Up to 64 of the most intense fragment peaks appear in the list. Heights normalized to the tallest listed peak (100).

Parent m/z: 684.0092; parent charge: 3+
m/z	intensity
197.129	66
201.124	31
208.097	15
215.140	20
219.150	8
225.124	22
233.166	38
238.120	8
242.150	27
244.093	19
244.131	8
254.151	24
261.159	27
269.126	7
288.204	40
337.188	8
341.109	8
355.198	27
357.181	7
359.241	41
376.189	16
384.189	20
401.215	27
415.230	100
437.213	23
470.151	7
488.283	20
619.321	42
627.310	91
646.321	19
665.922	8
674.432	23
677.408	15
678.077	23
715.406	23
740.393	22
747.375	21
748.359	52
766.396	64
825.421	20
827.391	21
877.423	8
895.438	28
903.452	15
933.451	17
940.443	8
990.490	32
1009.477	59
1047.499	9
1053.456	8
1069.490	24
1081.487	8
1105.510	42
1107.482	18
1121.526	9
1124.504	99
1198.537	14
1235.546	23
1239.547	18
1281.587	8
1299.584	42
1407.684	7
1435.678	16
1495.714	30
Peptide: VTPVGTPVTEEDFLQPGNK with a sodium ion in place of a proton (+21.982 Da); the site is not settled
Match confidence: 90%
Precursor neutral mass: 2049.006 Da
Explained peaks: [(201.124, "b2"), (244.131, "y2-NH3"), (254.151, "int(PVG)"), (261.159, "y2"), (269.126, "int(PGN)"), (355.198, "int(TPVG)"), (415.230, "y4"), (748.359, "y13^2"), (827.391, "y15^2"), (940.443, "y8"), (1069.490, "y9"), (1198.537, "y10"), (1281.587, "y11-H2O"), (1299.584, "y11"), (1495.714, "y13")]

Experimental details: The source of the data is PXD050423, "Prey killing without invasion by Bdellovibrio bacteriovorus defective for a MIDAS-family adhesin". Sample details: organism: Escherichia coli prey with Bdellovibrio bacteriovorus predator; strain: B. bacteriovorus HD100 Δbd0875 on E. coli S17-1; material: empty bdelloplasts enriched by Percoll gradient; genotype: predator deletion of bd0875 (MIDAS adhesin). Digestion enzyme: trypsin. Data were collected with HCD fragmentation on Q Exactive.